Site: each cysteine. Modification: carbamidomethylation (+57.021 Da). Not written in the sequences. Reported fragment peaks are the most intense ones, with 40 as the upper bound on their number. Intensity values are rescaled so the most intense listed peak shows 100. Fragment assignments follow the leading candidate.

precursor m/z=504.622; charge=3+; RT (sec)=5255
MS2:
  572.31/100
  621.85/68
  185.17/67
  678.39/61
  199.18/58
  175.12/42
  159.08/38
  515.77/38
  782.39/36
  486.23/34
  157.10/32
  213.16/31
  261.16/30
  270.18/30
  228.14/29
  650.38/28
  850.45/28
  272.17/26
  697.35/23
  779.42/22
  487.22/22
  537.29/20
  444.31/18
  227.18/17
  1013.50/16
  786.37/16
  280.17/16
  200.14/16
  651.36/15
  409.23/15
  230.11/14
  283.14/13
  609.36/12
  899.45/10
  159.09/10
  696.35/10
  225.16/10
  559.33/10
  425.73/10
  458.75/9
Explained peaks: 175.12 (y1), 444.31 (y3), 559.33 (y4), 280.17 (y4^2+), 458.75 (y7^2+), 515.77 (y8^2+), 572.31 (y9^2+), 621.85 (y10^2+), 678.39 (y11^2+), 157.10 (b2), 270.18 (b3), 786.37 (y6-NH3), 899.45 (y7-NH3), 1013.50 (y8-NH3), 185.17 (internal VL-CO), 200.14 (internal IN-CO), 213.16 (internal VL), 228.14 (internal IN)
Interpretation: GVLVINIEDDRIR (prob. 99%)
Modifications: none | Theoretical neutral mass: 1510.8467 Da | Cleavages seen: 8 of 12 | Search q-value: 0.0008 | Observed mass: 1510.844 Da | Termini: one end was not made by the enzyme

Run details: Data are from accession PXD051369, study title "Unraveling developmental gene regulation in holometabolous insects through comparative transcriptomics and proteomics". Derived from Bombyx mori. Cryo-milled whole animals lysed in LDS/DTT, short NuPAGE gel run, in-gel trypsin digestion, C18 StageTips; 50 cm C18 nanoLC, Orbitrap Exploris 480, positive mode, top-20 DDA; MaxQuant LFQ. Experimental condition: material: whole animal; time: egg, freshly laid (white); stage: egg. Digestion was done with trypsin. Measured on Orbitrap Exploris 480 (HCD).